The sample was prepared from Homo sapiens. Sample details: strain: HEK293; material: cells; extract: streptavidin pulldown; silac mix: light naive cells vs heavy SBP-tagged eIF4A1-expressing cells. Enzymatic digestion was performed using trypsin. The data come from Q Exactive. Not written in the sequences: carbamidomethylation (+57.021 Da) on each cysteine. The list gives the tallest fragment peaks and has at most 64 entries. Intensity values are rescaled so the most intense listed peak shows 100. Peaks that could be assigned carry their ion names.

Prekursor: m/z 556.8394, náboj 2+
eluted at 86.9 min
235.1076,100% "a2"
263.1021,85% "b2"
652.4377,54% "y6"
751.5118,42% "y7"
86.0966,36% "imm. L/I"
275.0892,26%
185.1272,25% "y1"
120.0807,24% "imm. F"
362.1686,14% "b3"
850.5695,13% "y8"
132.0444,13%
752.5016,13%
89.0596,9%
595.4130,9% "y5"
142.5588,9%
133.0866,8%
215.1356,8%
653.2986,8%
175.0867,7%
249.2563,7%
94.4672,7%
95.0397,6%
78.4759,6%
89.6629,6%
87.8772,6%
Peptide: DFVVGALILR(+10.01)
Confidence: confident, 99%
Modifications: a heavy SILAC label on R10 | Molecular formula: C46[13C]6H87N9[15N]4O13 | Calculated monoisotopic mass: 1111.6629 Da | Error: +1.2 ppm | Cleavages seen: 5 of 9 | Protein's organism: Homo sapiens